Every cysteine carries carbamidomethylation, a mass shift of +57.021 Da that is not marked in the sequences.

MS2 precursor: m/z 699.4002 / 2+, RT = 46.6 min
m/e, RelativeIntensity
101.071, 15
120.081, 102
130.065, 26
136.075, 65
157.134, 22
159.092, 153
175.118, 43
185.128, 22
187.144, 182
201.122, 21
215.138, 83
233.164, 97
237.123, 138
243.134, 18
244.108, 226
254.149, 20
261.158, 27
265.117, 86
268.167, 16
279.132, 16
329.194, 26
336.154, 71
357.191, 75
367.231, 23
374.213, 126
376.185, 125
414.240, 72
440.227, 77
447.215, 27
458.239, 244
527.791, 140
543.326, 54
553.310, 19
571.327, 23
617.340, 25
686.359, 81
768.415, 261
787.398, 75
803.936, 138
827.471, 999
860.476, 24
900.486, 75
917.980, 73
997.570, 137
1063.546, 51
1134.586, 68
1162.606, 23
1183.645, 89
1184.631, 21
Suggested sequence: TIWGIPITNAVGR
Assignment confidence: near certain
Modified residues: none | Formula: C64H104N18O17 | Error: +2.3 ppm | Intensity explained: 54% | Cleavages seen: 6 of 12 | Protein: Uncharacterized protein (NEZAVI_LOCUS11039, A0A9P0MP64) | Location: 3822-3834 | Taxon: Nezara viridula | Precursor neutral mass: 1396.786 Da | Residues whose order the peaks leave open: T1-I2, P6-I7, T8-G12
Peaks accounted for: y1 175.118; y6 617.340; y8 827.471; y8++ 414.240; y10 997.570; y11 1183.645; b2 215.138; b4 458.239; b5 571.327; b4-H2O 440.227; b5-H2O 553.310; a2 187.144; a5 543.326; internal-WG 244.108; internal-GIP 268.167; internal-IWG 357.191; W immonium 159.092
Probable second peptide in the scan: TYAYLTPDLWR (2+), giving b2 265.117; b3 336.154; y5 686.359; y7 900.486; y9 1134.586

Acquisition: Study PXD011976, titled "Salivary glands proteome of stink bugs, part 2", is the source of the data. organism=Nezara viridula. Protease: trypsin. What were the spectra measured on? Q Exactive Plus.